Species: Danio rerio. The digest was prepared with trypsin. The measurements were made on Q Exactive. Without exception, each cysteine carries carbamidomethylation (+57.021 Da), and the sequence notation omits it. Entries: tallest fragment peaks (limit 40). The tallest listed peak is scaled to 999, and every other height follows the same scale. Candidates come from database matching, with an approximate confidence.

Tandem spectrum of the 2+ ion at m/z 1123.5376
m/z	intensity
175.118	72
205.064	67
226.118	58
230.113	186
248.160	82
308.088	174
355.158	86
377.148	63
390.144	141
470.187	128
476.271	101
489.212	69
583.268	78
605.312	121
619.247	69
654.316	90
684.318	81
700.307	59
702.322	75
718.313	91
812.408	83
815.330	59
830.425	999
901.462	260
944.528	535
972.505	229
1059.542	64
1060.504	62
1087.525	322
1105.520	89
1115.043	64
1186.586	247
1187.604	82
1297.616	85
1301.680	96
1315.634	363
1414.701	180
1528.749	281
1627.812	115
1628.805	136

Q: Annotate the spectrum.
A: y2 = 248.160; y4 = 476.271; y5 = 605.312; y7 = 830.425; y8 = 901.462; y9 = 972.505; y10 = 1087.525; y11 = 1186.586; y12 = 1315.634; y13 = 1414.701; y14 = 1528.749; y15 = 1627.812; b2 = 230.113; b3 = 377.148; b6 = 619.247; b7 = 718.313; y7-H2O = 812.408; y12-H2O = 1297.616; b7-CH4SO = 654.316; b7-H2O = 700.307; b8-NH3 = 815.330; int. M[+15.9949]G = 205.064; int. PQ = 226.118; int. PQE = 355.158; int. QM[+15.9949]GG = 390.144; int. PQED = 470.187; int. PQEDL = 583.268; int. PQEDLT = 684.318; y15 13C = 1628.805

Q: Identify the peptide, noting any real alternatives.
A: TQM[+15.9949]GGQVNVEVDAAPQEDLTK
Confidence: 0.99

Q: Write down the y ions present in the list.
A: y2, y4, y5, y7, y8, y9, y10, y11, y12, y13, y14 and y15.